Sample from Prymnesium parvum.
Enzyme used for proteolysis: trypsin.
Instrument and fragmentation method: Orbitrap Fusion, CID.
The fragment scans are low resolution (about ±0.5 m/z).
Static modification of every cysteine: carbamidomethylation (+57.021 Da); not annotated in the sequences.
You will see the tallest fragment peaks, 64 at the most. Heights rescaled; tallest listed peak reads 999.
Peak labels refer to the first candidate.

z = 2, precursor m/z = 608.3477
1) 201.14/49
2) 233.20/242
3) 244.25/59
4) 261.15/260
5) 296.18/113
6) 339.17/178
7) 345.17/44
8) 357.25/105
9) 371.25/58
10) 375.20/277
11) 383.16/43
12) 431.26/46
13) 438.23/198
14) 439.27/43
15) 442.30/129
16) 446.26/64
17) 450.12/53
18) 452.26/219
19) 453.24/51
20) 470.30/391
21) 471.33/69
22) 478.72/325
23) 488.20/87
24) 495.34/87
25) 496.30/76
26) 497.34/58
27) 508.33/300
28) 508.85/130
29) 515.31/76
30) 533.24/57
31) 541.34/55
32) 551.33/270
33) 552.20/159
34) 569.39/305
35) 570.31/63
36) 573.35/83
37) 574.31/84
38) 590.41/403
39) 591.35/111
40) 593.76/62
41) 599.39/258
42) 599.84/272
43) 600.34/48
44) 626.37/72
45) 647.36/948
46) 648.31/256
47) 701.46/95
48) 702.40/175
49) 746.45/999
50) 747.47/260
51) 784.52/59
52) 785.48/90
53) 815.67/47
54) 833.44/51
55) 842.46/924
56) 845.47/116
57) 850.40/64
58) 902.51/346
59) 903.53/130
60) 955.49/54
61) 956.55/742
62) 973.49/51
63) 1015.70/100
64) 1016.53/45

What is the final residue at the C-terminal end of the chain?
The residue is lysine (K).

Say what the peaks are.
296.18 → b3-H2O
371.25 → b4
442.30 → a5
446.26 → y4
470.30 → b5
471.33 → b5 13C
508.33 → y11++
515.31 → y5-H2O
533.24 → y5
541.34 → a6
551.33 → b6-H2O
569.39 → b6
570.31 → b6 13C
573.35 → y6-NH3
590.41 → y6
591.35 → y6 13C
599.39 → p-H2O++
626.37 → b7
647.36 → y7
648.31 → y7 13C
746.45 → y8
747.47 → y8 13C
845.47 → y9
902.51 → y10
903.53 → y10 13C
1015.70 → y11
1016.53 → y11 13C

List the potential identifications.
ISIGVVGGSDLAK
Confidence: 0.99

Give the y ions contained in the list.
y4, y5, y6, y7, y8, y9, y10 and y11.

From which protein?
Phosphomannomutase (AB1Y20_019618, A0AB34JSZ5), residues 39 to 51.

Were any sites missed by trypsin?
The peptide contains none.

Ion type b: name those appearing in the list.
b4, b5, b6 and b7.